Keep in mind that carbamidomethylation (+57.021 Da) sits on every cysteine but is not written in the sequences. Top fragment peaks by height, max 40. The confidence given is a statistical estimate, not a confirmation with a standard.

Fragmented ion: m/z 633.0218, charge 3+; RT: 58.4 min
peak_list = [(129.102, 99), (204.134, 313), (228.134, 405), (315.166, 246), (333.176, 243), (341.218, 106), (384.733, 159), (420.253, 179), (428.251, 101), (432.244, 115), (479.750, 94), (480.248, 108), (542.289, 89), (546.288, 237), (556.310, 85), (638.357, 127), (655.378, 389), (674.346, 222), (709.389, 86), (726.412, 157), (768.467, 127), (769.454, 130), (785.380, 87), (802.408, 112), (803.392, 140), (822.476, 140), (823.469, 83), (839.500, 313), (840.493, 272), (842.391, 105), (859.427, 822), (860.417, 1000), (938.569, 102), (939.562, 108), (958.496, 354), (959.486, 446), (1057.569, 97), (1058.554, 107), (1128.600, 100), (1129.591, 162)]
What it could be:
* INISQVIAVVGQQNVEGK as its M+1 isotope (confidence 90%)
Molecular formula: C82H142N24O27; Matched intensity: 61%; Protein: DNA-directed RNA polymerase II subunit RPB1 (POLR2A, P24928); Position in protein: 779-796
Matched peaks: 129.102 [y1-H2O]; 204.134 [y2]; 228.134 [b2]; 315.166 [y3-H2O]; 333.176 [y3]; 341.218 [b3]; 428.251 [b4]; 432.244 [y4]; 479.750 [y9^2+]; 480.248 [y9^2+ M+1]; 546.288 [y5]; 556.310 [b5]; 638.357 [b6-NH3]; 655.378 [b6]; 674.346 [y6]; 768.467 [b7]; 785.380 [y7-NH3]; 802.408 [y7]; 822.476 [b8-NH3]; 839.500 [b8]; 859.427 [y8]; 938.569 [b9]; 958.496 [y9]; 1057.569 [y10]; 1128.600 [y11]

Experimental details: Source organism: Homo sapiens. Digestion was done with trypsin. The method of fragmentation was HCD.